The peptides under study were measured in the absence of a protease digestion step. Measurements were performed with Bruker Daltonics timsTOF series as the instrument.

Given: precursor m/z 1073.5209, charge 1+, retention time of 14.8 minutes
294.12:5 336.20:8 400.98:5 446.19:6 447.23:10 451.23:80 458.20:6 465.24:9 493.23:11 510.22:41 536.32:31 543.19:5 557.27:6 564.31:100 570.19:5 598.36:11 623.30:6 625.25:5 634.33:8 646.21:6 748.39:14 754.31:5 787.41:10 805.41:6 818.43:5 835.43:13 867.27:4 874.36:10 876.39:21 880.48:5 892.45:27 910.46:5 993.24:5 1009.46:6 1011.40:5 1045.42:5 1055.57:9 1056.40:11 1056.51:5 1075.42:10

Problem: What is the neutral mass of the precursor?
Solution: 1072.514 Da, which is the difference m/z − 1.00728 multiplied by 1.

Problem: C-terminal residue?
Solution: Tyrosine, symbol Y.

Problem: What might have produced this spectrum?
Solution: VVHDIPSGSY
Confidence: 0.99
Runners-up: none in contention

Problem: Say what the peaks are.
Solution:
* 510.22 = y5
* 623.30 = y6
* 336.20 = b3
* 451.23 = b4
* 564.31 = b5
* 748.39 = b7
* 805.41 = b8
* 892.45 = b9
* 787.41 = b8-H2O
* 536.32 = a5
* 465.24 = internal VHDI

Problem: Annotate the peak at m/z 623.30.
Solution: Ion y6 is the peak at m/z 623.30: the last 6 residues (IPSGSY), charge 1+.

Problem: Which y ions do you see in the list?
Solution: y5 and y6.